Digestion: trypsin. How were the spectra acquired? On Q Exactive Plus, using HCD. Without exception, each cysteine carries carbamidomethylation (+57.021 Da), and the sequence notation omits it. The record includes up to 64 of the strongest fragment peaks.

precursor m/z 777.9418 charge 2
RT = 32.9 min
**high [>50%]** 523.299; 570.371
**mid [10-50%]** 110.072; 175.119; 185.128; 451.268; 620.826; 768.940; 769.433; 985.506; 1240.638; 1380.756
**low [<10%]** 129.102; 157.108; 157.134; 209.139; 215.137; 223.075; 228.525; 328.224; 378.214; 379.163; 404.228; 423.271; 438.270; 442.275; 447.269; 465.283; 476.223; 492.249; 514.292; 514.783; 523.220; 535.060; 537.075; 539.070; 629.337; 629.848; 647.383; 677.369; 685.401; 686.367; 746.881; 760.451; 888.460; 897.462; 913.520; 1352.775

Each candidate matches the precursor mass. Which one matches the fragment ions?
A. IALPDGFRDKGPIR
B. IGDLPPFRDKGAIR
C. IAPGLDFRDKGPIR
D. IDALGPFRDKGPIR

A, peptide IALPDGFRDKGPIR.

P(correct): 99%
Matched peaks:
ion	m/z
y1-H2O	157.108
a2	157.134
y1	175.119
b2	185.128
y4	442.275
internal-DGFR	476.223
y9-H2O++	514.292
y9-NH3++	514.783
y9++	523.299
y5	570.371
y11-NH3++	620.826
y11++	629.337
y12-NH3++	677.369
y6	685.401
parent-H2O++	768.940
parent-NH3++	769.433
b9	985.506
y11-NH3	1240.638
b13	1380.756